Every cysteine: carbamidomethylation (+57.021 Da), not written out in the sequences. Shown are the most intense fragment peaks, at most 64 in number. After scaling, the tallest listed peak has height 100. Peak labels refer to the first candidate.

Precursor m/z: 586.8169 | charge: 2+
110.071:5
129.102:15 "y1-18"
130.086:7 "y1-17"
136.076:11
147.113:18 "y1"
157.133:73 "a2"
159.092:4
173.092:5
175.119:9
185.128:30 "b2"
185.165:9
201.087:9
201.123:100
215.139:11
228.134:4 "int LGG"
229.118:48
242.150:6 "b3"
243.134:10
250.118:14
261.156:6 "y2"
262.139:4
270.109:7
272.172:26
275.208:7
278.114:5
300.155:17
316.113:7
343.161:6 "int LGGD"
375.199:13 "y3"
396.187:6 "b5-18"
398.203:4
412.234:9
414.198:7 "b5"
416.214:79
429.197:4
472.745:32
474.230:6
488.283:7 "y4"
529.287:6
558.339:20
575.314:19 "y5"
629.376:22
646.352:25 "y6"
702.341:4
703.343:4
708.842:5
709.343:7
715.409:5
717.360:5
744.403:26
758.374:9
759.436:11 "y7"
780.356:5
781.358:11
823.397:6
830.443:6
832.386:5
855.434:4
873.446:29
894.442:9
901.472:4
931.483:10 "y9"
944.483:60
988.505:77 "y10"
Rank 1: ALGGDLASINNK (0.99)
Elemental formula: C49H85N15O18
Precursor error: -0.4 ppm
Intensity explained: 33%
Cleavages seen: 9 of 11
Taxon: Homo sapiens
Measured neutral mass: 1171.619 Da
Residues whose order the peaks leave open: A1-L2, G4-D5
Likely co-fragmented peptide: DLAEDAPWKK, 2+, precursor 586.80. Ions: 229.118 = b2, 275.208 = y2, 300.155 = b3, 429.197 = b4, 558.339 = y4, 629.376 = y5, 744.403 = y6, 873.446 = y7, 944.483 = y8

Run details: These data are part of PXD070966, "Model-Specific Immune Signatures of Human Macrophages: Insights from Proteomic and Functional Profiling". Source species: Homo sapiens. Sample details: material: PBMC-derived macrophages; treatment: IFN-gamma; dose: 10 ng/mL; time: 48 h; medium: RPMI-1640 with 5% human serum and M-CSF. Enzymatic digestion was performed using trypsin. Fragmentation was carried out by HCD, with Orbitrap Exploris 480 as the instrument.